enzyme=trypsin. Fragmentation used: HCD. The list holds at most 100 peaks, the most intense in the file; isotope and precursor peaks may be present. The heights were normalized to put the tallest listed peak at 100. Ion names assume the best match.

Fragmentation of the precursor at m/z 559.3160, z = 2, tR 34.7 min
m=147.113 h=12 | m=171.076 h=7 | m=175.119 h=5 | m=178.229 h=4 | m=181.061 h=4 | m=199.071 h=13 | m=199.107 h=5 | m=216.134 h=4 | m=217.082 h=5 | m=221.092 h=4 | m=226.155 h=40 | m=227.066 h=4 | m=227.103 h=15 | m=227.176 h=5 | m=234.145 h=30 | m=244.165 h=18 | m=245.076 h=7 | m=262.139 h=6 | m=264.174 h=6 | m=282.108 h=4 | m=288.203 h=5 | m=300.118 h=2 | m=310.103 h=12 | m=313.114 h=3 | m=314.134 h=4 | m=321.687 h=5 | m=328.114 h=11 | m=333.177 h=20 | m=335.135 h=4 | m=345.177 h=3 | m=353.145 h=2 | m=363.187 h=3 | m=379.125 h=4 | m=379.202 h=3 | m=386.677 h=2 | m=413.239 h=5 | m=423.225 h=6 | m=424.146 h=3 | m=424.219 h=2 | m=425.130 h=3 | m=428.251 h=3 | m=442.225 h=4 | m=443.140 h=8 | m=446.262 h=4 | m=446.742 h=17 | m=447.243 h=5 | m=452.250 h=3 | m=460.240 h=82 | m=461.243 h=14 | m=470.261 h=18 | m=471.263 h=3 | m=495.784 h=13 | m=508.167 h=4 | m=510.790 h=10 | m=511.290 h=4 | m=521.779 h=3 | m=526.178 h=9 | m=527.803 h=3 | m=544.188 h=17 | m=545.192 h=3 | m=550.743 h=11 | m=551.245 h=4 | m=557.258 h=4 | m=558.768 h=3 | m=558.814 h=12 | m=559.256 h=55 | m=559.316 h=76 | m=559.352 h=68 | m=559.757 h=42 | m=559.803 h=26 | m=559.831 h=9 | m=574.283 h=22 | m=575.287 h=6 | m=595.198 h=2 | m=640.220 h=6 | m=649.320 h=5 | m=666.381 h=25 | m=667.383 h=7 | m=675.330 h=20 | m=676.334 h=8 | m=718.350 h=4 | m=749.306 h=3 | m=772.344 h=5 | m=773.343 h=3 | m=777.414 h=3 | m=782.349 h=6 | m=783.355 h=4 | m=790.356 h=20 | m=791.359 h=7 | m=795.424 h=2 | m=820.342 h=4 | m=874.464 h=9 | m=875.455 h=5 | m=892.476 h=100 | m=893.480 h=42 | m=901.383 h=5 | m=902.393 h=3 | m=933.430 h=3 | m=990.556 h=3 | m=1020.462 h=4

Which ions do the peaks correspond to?
- y(1), 147.11
- b(2), 226.16
- y(2), 244.17
- int(PEPV), 423.23
- y(8)++, 446.74
- y(8)++ 13C, 447.24
- b(4), 452.25
- y(4), 470.26
- y(4) 13C, 471.26
- y(9)++, 510.79
- y(9)++ 13C, 511.29
- precursor++, 559.32
- int(PEPVPE), 649.32
- y(6), 666.38
- y(6) 13C, 667.38
- y(7)-H2O, 777.41
- y(7), 795.42
- b(8), 874.46
- y(8)-NH3, 875.46
- y(8), 892.48
- y(8) 13C, 893.48

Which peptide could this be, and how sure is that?
PKPEPVPEPK - 0.99